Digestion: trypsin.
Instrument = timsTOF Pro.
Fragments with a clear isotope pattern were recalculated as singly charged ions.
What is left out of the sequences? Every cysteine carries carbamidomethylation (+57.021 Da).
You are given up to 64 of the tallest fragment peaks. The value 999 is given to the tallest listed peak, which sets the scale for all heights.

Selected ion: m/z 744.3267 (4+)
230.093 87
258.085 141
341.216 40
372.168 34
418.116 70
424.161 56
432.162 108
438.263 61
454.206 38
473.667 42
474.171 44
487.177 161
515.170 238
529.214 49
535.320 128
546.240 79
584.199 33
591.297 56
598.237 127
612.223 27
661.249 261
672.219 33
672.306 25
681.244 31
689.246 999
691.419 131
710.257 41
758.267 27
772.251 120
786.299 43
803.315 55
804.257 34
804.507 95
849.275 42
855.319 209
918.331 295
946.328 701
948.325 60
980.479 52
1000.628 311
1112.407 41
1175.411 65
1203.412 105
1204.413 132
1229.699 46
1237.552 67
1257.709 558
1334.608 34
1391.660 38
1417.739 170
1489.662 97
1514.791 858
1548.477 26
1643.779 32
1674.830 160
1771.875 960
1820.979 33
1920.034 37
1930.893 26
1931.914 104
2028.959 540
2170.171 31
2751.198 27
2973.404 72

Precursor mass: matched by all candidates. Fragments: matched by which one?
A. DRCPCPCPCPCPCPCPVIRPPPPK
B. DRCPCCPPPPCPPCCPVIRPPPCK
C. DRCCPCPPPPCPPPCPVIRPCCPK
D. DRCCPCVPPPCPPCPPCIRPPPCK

A; DRCPCPCPCPCPCPCPVIRPPPPK.

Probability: 0.98
Fragment assignments: 341.216 is y3, 432.162 is b3, 473.667 is b7++, 474.171 is b7++ M+1, 515.170 is internal CPCP, 529.214 is b4, 535.320 is y5, 591.297 is y15+++, 612.223 is internal PCPCP, 661.249 is a5, 672.219 is b5-NH3, 689.246 is b5, 691.419 is y6, 772.251 is internal PCPCPC, 786.299 is b6, 804.507 is y7, 918.331 is a7, 946.328 is b7, 1000.628 is y9, 1175.411 is a9, 1203.412 is b9, 1204.413 is b9 M+1, 1257.709 is y11, 1417.739 is y12, 1514.791 is y13, 1674.830 is y14, 1771.875 is y15, 1931.914 is y16, 2028.959 is y17